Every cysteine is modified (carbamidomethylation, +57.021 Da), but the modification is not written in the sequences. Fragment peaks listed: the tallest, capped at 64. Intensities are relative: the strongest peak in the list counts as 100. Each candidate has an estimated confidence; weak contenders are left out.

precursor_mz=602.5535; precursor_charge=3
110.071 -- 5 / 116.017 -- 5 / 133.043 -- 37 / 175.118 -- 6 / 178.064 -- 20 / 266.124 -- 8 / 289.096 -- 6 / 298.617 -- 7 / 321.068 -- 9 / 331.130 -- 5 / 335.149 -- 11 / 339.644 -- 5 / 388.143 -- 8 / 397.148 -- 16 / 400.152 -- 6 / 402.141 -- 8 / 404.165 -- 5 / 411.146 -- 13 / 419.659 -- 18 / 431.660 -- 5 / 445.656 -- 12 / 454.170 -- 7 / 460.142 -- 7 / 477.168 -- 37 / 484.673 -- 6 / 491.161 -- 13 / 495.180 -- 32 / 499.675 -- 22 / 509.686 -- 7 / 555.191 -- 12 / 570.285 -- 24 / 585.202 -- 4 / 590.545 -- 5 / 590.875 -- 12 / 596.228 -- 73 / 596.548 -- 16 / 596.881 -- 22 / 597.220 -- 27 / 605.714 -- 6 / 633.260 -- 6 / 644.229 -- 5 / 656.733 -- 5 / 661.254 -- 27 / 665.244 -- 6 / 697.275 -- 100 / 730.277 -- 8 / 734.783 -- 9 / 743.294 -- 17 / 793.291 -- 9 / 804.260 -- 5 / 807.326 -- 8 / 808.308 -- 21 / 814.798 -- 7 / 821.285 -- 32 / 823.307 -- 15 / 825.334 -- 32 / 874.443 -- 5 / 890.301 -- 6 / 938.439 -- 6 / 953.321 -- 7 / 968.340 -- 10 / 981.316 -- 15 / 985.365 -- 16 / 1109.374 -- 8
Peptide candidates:
1. CCRPSCCQTTCCR - 99%
PTMs: only the fixed ones
Theoretical neutral mass: 1804.6354 Da
Mass error: +1.8 ppm
Explained intensity: 77%
Backbone bonds with an ion: 11 of 12
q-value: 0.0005
Measured neutral mass: 1804.639 Da
Ion assignments:
110.071 -- 5 = ? / 116.017 -- 5 = ? / 133.043 -- 37 = a1 / 175.118 -- 6 = y1 / 178.064 -- 20 = ? / 266.124 -- 8 = ? / 289.096 -- 6 = int(CQ) / 298.617 -- 7 = y4++ / 321.068 -- 9 = b2 / 331.130 -- 5 = b5++ / 335.149 -- 11 = y2 / 339.644 -- 5 = ? / 388.143 -- 8 = ? / 397.148 -- 16 = ? / 400.152 -- 6 = ? / 402.141 -- 8 = b6-H2O++ / 404.165 -- 5 = y6-H2O++ / 411.146 -- 13 = b6++ / 419.659 -- 18 = ? / 431.660 -- 5 = ? / 445.656 -- 12 = ? / 454.170 -- 7 = ? / 460.142 -- 7 = b3-NH3 / 477.168 -- 37 = b3 / 484.673 -- 6 = y7-NH3++ / 491.161 -- 13 = b7++ / 495.180 -- 32 = y3 / 499.675 -- 22 = ? / 509.686 -- 7 = ? / 555.191 -- 12 = b8++ / 570.285 -- 24 = ? / 585.202 -- 4 = ? / 590.545 -- 5 = ? / 590.875 -- 12 = ? / 596.228 -- 73 = y4 / 596.548 -- 16 = precursor-H2O+++ / 596.881 -- 22 = precursor-NH3+++ / 597.220 -- 27 = precursor-NH3+++ 13C / 605.714 -- 6 = b9++ / 633.260 -- 6 = a5 / 644.229 -- 5 = b5-NH3 / 656.733 -- 5 = y10-NH3++ / 661.254 -- 27 = b5 / 665.244 -- 6 = y10++ / 697.275 -- 100 = y5 / 730.277 -- 8 = ? / 734.783 -- 9 = y11-NH3++ / 743.294 -- 17 = y11++ / 793.291 -- 9 = a6 / 804.260 -- 5 = b6-NH3 / 807.326 -- 8 = y6-H2O / 808.308 -- 21 = y6-NH3 / 814.798 -- 7 = y12-NH3++ / 821.285 -- 32 = b6 / 823.307 -- 15 = y12++ / 825.334 -- 32 = y6 / 874.443 -- 5 = ? / 890.301 -- 6 = ? / 938.439 -- 6 = ? / 953.321 -- 7 = a7 / 968.340 -- 10 = y7-NH3 / 981.316 -- 15 = b7 / 985.365 -- 16 = y7 / 1109.374 -- 8 = b8

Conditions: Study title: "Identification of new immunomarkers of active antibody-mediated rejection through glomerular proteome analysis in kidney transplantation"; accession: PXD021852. Taxon: Homo sapiens. Sample details: material: laser-microdissected glomeruli from FFPE kidney allograft biopsy. The protease here was trypsin. The data come from Orbitrap Fusion Lumos.